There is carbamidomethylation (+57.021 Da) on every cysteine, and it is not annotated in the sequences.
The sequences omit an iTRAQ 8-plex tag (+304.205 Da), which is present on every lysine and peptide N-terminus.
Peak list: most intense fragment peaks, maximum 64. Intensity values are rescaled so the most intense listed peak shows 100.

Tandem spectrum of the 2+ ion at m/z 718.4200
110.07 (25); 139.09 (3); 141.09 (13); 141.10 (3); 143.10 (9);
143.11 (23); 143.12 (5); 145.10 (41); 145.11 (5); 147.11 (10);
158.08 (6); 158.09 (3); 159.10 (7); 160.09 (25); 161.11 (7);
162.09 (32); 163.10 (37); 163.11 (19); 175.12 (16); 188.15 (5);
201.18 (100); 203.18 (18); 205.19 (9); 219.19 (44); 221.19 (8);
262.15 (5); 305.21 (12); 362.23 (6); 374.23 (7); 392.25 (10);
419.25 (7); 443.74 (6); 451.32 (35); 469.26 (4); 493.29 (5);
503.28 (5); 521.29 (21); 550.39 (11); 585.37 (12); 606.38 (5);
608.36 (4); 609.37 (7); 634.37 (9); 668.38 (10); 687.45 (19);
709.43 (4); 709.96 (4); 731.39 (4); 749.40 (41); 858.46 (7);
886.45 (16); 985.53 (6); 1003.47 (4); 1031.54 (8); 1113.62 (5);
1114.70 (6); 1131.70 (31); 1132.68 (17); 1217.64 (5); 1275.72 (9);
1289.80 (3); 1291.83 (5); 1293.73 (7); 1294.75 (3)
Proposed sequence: SEIDHVK
ID confidence: firm, 99%
Other contenders: none close
PTMs: only the fixed ones | Monoisotopic mass: 1434.8292 Da | Error: -2.6 ppm | Matched intensity: 28% | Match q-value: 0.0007
Identified fragments: y1 = 451.32, y2 = 550.39, y3 = 687.45, b1 = 392.25, b2 = 521.29, b3 = 634.37, b4 = 749.40, b5 = 886.45, b5^2+ = 443.74, b6 = 985.53, b2-H2O = 503.28, b4-H2O = 731.39, a2 = 493.29, a3 = 606.38, a5 = 858.46, immonium H = 110.07, intact tag = 305.21

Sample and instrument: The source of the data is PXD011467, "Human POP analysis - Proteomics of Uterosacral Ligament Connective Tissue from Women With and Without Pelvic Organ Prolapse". The sample was prepared from Homo sapiens. The sample: material: uterosacral ligament connective tissue. Protease: trypsin. Acquired on Q Exactive.